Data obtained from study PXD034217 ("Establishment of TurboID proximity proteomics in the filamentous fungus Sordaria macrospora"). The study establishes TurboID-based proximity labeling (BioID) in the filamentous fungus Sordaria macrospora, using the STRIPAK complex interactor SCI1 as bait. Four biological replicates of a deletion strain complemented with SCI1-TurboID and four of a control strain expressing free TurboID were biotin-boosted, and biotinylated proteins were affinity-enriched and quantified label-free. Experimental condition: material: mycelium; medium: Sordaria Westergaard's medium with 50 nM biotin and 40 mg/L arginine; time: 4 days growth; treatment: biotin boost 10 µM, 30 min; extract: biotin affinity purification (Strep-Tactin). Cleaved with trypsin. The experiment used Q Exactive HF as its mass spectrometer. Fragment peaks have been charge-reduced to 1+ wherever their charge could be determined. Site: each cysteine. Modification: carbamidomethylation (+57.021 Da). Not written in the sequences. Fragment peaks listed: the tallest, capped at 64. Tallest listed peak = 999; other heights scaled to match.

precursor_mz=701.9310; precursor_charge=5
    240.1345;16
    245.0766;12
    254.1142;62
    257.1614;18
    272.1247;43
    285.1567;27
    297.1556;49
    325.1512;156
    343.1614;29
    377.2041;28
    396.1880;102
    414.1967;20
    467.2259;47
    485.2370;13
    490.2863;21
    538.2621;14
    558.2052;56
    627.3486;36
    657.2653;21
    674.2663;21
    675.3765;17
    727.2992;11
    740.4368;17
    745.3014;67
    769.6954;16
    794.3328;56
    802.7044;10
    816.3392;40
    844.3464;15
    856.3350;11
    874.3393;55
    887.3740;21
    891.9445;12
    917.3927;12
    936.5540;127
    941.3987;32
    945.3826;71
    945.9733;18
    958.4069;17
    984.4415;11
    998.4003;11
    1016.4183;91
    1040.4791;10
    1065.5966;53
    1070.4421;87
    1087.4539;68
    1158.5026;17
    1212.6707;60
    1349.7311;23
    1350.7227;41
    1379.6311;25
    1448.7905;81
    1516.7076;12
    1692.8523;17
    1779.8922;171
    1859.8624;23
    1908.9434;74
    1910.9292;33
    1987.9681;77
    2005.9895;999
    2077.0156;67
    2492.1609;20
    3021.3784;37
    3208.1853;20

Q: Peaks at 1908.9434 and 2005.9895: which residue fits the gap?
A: The spacing of 97.0461 matches proline (P), whose residue mass is 97.0528.

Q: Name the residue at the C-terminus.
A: The residue is lysine (K).

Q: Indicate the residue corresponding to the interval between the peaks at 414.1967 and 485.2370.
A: The gap equals 71.0403 and corresponds to alanine (A), which has a residue mass of 71.0371.

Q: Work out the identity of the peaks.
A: 377.2041 -> y3 +TEK | 490.2863 -> y4 +L | 627.3486 -> y5 +H | 740.4368 -> y6 +I | 936.5540 -> y8 +PV | 1065.5966 -> y9 +E | 1212.6707 -> y10 +F | 1349.7311 -> y11 +H | 1448.7905 -> y12 +V | 1692.8523 -> y14 +ED | 1779.8922 -> y15 +S | 1908.9434 -> y16 +E | 2005.9895 -> y17 +P | 2077.0156 -> y18 +A | 3021.3784 -> y27 | 272.1247 -> b3 +EAA | 343.1614 -> b4 +A | 414.1967 -> b5 +A | 485.2370 -> b6 +A | 945.9733 -> y16-18^2 | 1987.9681 -> y17-18 | 254.1142 -> b3-18 | 325.1512 -> b4-18 | 396.1880 -> b5-18 | 467.2259 -> b6-18 | 538.2621 -> b7-18 | 1070.4421 -> b22-17^2 | 245.0766 -> ED internal | 285.1567 -> AAAA internal | 558.2052 -> PESED internal

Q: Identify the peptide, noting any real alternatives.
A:
- EAAAAAAAEKGEDDEAPESEDVHFEPVIHLTEK (prob. 0.99)

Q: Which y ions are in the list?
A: y3, y4, y5, y6, y8, y9, y10, y11, y12, y14, y15, y16, y17, y18 and y27.

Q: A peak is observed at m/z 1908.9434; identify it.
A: Assignment for m/z 1908.9434: y16, i.e. the last 16 residues (ESEDVHFEPVIHLTEK), charge 1+.